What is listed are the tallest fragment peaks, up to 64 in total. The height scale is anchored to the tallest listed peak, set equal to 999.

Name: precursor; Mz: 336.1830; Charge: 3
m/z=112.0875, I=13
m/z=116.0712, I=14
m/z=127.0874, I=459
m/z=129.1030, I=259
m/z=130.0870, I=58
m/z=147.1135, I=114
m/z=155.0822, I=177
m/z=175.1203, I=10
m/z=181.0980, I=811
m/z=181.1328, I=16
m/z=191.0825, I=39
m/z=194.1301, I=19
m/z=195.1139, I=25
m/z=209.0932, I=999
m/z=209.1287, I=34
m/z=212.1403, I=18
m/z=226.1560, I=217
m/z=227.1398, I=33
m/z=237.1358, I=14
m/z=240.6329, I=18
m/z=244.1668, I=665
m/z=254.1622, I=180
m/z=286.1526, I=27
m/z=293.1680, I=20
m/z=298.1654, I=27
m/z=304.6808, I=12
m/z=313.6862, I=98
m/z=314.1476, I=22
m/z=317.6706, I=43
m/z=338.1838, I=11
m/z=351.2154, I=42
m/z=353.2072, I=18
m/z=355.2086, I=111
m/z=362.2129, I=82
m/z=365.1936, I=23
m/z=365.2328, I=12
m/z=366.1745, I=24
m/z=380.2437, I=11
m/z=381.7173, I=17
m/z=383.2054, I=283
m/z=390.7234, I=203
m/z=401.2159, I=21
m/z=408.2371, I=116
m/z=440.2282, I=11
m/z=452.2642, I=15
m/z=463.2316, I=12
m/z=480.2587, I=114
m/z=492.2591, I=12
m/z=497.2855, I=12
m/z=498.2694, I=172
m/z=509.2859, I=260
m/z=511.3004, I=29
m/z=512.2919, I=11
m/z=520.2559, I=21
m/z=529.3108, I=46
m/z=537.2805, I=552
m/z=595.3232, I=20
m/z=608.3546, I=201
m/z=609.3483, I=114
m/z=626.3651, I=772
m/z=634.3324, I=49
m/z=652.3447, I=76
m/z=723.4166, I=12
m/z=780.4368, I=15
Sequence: EPGPPREPK
Estimated confidence: 99%
PTMs: none; Formula: C44H71N13O14; Precursor mass error: +2.8 ppm; Share of listed intensity explained: 68%; Cleavages seen: 8 of 8; Precursor neutral mass: 1005.527 Da; Order taken from the database: none
Peak identities: [(112.09, "R-17 immonium"), (127.09, "internal-PG-28"), (129.10, "y(1)-18"), (130.09, "y(1)-17"), (147.11, "y(1)"), (155.08, "internal-PG"), (195.11, "internal-PP"), (209.09, "b(2)-18"), (226.16, "y(2)-18"), (227.14, "y(2)-17"), (244.17, "y(2)"), (254.16, "internal-PR"), (286.15, "internal-RE"), (293.17, "y(8)^3"), (304.68, "y(5)-18^2"), (313.69, "y(5)^2"), (317.67, "b(6)^2"), (351.22, "internal-PPR"), (353.21, "y(6)-18^2"), (362.21, "y(6)^2"), (365.19, "internal-PRE-18"), (381.72, "y(7)-18^2"), (383.21, "internal-PRE"), (390.72, "y(7)^2"), (408.24, "internal-GPPR"), (480.26, "internal-PPRE"), (511.30, "y(4)-18"), (529.31, "y(4)"), (608.35, "y(5)-18"), (626.37, "y(5)"), (634.33, "b(6)"), (723.42, "y(6)"), (780.44, "y(7)")]

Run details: The sample originates from Homo sapiens. Proteins were cut into peptides with trypsin. Fragmentation technique: HCD.